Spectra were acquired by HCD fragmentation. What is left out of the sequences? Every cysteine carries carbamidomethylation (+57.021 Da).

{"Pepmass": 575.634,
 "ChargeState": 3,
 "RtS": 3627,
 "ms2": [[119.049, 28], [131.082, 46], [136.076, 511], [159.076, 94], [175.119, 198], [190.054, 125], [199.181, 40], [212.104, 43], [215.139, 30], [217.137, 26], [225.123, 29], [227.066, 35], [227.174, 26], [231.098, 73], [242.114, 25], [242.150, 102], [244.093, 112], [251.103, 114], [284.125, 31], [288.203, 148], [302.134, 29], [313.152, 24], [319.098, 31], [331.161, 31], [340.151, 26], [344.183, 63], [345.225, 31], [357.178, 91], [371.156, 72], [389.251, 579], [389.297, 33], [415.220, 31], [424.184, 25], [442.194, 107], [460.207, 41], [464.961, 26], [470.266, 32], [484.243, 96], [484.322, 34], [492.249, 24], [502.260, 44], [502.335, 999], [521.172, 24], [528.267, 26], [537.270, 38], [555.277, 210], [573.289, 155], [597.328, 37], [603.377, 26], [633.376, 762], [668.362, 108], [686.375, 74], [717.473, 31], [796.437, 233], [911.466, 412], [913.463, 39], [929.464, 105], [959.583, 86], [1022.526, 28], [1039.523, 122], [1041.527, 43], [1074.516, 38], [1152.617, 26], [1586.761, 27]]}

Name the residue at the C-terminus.
Arginine, i.e. R.

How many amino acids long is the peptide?
Residue count: 15.

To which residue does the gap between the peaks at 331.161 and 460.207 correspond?
A difference of 129.046 is observed; it matches glutamate (E), residue mass 129.043.

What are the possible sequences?
ASATELLQDYMLTLR - 99%

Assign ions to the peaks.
{"175.119": "y1+", "288.203": "y2+", "389.251": "y3+", "502.335": "y4+", "633.376": "y5+", "796.437": "y6+", "911.466": "y7+", "1039.523": "y8+", "1152.617": "y9+", "159.076": "b2+", "331.161": "b4+", "460.207": "b5+", "573.289": "b6+", "686.375": "b7+", "929.464": "b9+", "484.322": "y4-H2O+", "212.104": "b3-H2O+", "313.152": "b4-H2O+", "442.194": "b5-H2O+", "555.277": "b6-H2O+", "668.362": "b7-H2O+", "1074.516": "b10-H2O+", "131.082": "a2+", "199.181": "int(LL-CO)", "215.139": "int(LT)", "227.174": "int(LL)", "231.098": "int(TE)", "242.150": "int(LQ)", "244.093": "int(QD)", "284.125": "int(ATE-H2O)", "302.134": "int(ATE)", "344.183": "int(TEL)", "357.178": "int(LQD)", "415.220": "int(ATEL)", "136.076": "imm Y"}

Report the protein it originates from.
Cerebral cavernous malformations 2 protein (CCM2, Q9BSQ5), residues 293 to 307.